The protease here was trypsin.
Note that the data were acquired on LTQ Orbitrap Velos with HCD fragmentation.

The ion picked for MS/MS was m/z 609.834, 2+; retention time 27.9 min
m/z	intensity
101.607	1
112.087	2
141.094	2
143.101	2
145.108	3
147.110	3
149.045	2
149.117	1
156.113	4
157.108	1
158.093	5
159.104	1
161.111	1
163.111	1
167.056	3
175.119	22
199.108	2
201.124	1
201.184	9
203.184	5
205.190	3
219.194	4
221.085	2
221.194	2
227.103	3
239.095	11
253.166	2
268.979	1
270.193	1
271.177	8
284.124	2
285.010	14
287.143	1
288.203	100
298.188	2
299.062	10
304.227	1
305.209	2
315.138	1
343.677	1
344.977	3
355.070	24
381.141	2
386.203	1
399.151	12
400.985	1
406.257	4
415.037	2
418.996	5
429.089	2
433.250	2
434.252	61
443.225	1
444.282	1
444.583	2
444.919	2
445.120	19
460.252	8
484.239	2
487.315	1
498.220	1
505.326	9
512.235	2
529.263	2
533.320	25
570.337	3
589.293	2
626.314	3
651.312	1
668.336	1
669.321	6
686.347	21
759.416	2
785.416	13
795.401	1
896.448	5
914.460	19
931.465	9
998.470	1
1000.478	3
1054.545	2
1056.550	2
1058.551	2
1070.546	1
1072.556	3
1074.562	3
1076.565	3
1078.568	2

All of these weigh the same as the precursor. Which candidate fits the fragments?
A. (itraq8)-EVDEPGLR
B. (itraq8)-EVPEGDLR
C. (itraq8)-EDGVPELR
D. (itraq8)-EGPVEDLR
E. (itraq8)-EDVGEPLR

Select B ((itraq8)-EVPEGDLR).

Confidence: 99%
Interpreted peaks:
y1 175.119
y2 288.203
y4 460.252
y5 589.293
y6 686.347
y6 2+ 343.677
y7 785.416
b1 434.252
b2 533.320
b4 759.416
b6 931.465
y1-H2O 157.108
y1-NH3 158.093
y2-H2O 270.193
y2-NH3 271.177
y3-NH3 386.203
y4-NH3 443.225
y6-H2O 668.336
y6-NH3 669.321
a1 406.257
a2 505.326
internal PE-CO 199.108
internal PE 227.103
internal PEG 284.124
internal PEGD 399.151
internal PEGDL 512.235
imm R-NH3 112.087
tag ion 305.209